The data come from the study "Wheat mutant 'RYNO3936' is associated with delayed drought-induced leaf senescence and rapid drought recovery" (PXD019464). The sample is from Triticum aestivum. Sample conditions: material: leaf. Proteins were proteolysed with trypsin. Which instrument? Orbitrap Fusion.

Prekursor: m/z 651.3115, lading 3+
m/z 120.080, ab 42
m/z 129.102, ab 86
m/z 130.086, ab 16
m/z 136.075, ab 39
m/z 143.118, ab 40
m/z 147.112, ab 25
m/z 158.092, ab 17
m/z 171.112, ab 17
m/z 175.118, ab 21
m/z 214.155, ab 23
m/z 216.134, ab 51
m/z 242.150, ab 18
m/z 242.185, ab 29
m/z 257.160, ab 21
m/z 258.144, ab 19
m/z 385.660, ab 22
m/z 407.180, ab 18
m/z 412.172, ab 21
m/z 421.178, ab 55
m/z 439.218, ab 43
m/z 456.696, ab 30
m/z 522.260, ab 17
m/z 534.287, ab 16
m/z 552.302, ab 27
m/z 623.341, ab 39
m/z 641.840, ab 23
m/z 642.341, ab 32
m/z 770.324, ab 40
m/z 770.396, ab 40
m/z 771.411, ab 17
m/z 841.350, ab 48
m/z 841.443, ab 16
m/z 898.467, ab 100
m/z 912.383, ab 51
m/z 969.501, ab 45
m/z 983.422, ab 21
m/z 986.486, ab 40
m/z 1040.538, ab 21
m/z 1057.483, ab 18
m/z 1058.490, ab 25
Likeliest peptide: EHLGEM[Oxidation]GAAAAGAFALYEK [0.95]
PTMs: oxidation on M6 | Theoretical neutral mass: 1950.9146 Da | Matched intensity: 65% | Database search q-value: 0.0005 | Precursor neutral mass: 1950.913 Da | Order taken from the database: E1-G7, A13-F14, Y17-E18
Annotation:
| m/z | ion |
|---|---|
| 120.080 | Imm-F |
| 129.102 | y1-H2O |
| 130.086 | y1-NH3 |
| 136.075 | Imm-Y |
| 143.118 | internal LG-CO |
| 147.112 | y1 |
| 171.112 | internal LG |
| 258.144 | y2-H2O |
| 385.660 | b7^2 |
| 412.172 | b8-H2O^2 |
| 421.178 | b8^2 |
| 439.218 | y3 |
| 456.696 | b9^2 |
| 534.287 | y4-H2O |
| 552.302 | y4 |
| 623.341 | y5 |
| 841.350 | b8 |
| 841.443 | y7 |
| 898.467 | y8 |
| 912.383 | b9 |
| 969.501 | y9 |
| 983.422 | b10 |
| 1040.538 | y10 |